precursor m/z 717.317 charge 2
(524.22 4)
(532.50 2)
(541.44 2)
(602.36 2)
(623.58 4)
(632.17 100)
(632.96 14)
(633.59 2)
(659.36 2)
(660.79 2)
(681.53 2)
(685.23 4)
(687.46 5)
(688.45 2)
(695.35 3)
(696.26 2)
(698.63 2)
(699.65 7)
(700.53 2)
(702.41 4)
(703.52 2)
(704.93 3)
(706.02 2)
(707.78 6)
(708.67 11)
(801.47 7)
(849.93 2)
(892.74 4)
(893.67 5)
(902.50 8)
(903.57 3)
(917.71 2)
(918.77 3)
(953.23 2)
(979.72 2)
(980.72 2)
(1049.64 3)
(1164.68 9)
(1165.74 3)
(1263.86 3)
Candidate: GIVDFTNYDDM(+15.99)K, 99%
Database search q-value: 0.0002 | Measured neutral mass: 1432.619 Da | Stretches of unproven order: G1-I2, Y8-K12
Fragment annotation:
ion	m/z
b5	532.50
y10(2+)	632.17
b6	633.59
y5	687.46
y5 isotope	688.45
prec-H2O(2+)	708.67
y6	801.47
b8-H2O	892.74
b8-NH3	893.67
y7	902.50
y7 isotope	903.57
y8	1049.64
y9	1164.68
y9 isotope	1165.74

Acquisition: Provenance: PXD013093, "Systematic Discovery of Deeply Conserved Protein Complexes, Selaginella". organism=Selaginella moellendorffii. The sample: run type: fraction series; material: green tissue; extract: native protein extract, size exclusion chromatography; fraction: SEC fraction 06. For digestion, trypsin was used. The mass spectrometer was Orbitrap Fusion Lumos. Fragment masses are of low resolution, good to about 0.5 m/z.